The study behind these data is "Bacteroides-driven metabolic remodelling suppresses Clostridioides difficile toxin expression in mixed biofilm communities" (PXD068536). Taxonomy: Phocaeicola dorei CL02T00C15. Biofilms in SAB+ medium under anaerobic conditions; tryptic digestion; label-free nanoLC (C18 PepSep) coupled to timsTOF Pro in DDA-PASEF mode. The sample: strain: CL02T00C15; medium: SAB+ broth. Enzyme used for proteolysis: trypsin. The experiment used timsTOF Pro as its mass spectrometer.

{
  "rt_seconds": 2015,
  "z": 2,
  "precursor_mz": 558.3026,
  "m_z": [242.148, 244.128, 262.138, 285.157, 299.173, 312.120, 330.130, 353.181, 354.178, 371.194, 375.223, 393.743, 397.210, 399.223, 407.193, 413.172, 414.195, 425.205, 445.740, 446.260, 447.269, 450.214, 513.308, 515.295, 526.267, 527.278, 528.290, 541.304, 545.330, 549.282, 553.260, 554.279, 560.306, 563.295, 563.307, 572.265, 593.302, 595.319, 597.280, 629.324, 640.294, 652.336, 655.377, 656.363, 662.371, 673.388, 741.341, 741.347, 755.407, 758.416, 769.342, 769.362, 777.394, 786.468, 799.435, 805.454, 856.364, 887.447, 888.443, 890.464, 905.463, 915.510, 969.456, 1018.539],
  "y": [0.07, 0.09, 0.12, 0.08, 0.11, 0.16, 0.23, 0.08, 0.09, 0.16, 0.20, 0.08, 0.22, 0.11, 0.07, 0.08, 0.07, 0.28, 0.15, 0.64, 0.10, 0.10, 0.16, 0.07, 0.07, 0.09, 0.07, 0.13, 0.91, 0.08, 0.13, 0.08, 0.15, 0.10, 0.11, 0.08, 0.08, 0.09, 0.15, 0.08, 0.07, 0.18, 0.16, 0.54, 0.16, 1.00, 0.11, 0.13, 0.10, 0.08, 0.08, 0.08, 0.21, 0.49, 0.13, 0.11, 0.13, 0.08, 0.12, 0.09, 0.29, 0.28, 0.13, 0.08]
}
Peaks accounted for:
* 673.388 = y6
* 545.330 = y5
* 446.260 = y4
* 656.363 = y6-17
* 786.468 = y7
* 915.510 = y8
* 425.205 = b4-18
* 330.130 = b3
* 375.223 = y3
* 652.336 = b6-18
* 312.120 = b3-18
* 655.377 = y6-18
* 371.194 = int EIQ
* 553.260 = b5-18
* 262.138 = y2
* 299.173 = int QVA
* 399.223 = int VAID
* 244.128 = y2-18
* 353.181 = int EIQ-18
* 393.743 = y7^2+
* 242.148 = int IQ
Rank 1: EAEIQVAIDK, probability 99%
Elemental formula: C48H82N12O18
Theoretical neutral mass: 1114.5870 Da
Error: +3.3 ppm
Explained intensity: 56%
Cleavages seen: 7 of 9
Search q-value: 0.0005
Species: Phocaeicola dorei
Neutral mass: 1114.591 Da
Order taken from the database: E1-A2, D9-K10